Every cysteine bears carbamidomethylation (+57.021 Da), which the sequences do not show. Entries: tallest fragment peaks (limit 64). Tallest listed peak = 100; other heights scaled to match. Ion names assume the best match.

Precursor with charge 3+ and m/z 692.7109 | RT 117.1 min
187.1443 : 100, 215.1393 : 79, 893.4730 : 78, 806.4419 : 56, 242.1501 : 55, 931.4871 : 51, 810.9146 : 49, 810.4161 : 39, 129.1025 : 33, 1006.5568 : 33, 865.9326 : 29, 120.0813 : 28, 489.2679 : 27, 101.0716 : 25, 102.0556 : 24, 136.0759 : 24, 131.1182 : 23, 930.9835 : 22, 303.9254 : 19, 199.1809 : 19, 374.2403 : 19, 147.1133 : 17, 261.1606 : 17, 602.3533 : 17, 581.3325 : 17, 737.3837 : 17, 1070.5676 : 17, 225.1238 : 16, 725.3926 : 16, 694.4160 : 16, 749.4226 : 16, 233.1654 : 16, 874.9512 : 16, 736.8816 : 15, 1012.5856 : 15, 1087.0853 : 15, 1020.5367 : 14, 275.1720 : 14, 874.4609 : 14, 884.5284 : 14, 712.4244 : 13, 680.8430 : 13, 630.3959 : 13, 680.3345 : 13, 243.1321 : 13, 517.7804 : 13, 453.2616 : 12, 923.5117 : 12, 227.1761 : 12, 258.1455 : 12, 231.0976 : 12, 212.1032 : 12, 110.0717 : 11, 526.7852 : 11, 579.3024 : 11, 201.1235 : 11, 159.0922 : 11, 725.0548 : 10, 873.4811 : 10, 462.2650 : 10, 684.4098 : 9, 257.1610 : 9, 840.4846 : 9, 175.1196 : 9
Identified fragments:
147.1133,y1
275.1720,y2
374.2403,y3
489.2679,y4
602.3533,y5
749.4226,y6
806.4419,y7
893.4730,y8
1006.5568,y9
243.1321,b2
712.4244,b6
840.4846,b7
1070.5676,b9
129.1025,y1-H2O
257.1610,y2-H2O
258.1455,y2-NH3
225.1238,b2-H2O
581.3325,b5-H2O
694.4160,b6-H2O
462.2650,b8-H2O²⁺
526.7852,b9-H2O²⁺
102.0556,a1
215.1393,a2
101.0716,immonium Q
120.0813,immonium F
Leading candidate: ELKDLLQTELSGFLDVQK (secure, 99%)
Molecular formula: C93H154N22O31 | Calculated monoisotopic mass: 2075.1150 Da | Share of listed intensity explained: 43% | Backbone bonds with an ion: 12 of 17 | Protein: Protein S100-A1 (S100a1, P56565) | Location: 33-50 | Taxon: Mus musculus | Observed mass: 2075.111 Da

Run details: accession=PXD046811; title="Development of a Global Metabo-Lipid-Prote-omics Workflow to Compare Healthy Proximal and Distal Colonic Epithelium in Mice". Sample species: Mus musculus. Experimental condition: genotype: wild type; health: healthy. The proteins underwent trypsin digestion. Mass spectrometer Q Exactive HF-X, fragmentation HCD.